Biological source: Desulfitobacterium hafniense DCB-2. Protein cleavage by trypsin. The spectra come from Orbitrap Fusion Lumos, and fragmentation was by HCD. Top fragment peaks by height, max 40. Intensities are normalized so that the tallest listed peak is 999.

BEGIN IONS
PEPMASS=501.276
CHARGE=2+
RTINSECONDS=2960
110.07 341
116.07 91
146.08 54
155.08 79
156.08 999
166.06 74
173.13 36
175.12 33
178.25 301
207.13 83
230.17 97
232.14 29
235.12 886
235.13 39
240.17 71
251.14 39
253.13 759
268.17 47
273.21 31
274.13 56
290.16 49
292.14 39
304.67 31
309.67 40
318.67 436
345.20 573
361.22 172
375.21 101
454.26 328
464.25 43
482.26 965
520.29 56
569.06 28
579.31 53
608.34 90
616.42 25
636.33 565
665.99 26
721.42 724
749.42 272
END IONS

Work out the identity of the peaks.
110.07 [imm(H)] | 155.08 [int. PG] | 156.08 [y1] | 230.17 [cleaved tag] | 235.12 [y2-H2O] | 253.13 [y2] | 268.17 [int. PGL] | 292.14 [int. HPG] | 309.67 [b4-H2O 2+] | 318.67 [b4 2+] | 345.20 [b1] | 375.21 [b5 2+] | 454.26 [a2] | 464.25 [b2-H2O] | 482.26 [b2] | 520.29 [y5] | 579.31 [b3] | 608.34 [a4] | 636.33 [b4] | 721.42 [a5] | 749.42 [b5]

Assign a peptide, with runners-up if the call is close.
[TMT6plex]-DHPGLPH 0.98

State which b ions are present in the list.
b1, b2, b3, b4 and b5.

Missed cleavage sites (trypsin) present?
No missed sites.

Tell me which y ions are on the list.
y1, y2 and y5.

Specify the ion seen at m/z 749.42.
m/z 749.42 is assigned as b5, that is, the first 5 residues (DHPGL), charge 1+.